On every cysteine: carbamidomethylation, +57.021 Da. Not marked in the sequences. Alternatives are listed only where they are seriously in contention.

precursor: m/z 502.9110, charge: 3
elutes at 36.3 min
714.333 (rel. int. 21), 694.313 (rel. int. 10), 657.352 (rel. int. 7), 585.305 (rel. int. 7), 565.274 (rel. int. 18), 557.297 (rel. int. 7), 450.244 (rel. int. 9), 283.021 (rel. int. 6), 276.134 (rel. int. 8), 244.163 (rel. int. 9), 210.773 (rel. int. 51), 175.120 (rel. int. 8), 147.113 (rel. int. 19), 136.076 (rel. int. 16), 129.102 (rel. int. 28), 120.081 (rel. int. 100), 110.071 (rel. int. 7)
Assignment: VDRDVEVEDFQR (prob. 0.99)
Formula: C63H99N19O24; Calculated mass: 1505.7110 Da; Matched intensity: 55%; Taxon: Homo sapiens
Peak annotations: 120.08 [imm(F)], 175.12 [y1], 276.13 [int(FQ)], 450.24 [y3], 565.27 [y4], 585.31 [b5], 694.31 [y5], 714.33 [b6]

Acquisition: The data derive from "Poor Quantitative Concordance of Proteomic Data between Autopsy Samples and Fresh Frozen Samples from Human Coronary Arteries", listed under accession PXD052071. The biological source of the sample is Homo sapiens. Digestion enzyme: trypsin. Instrument: Q Exactive HF (fragmentation by HCD).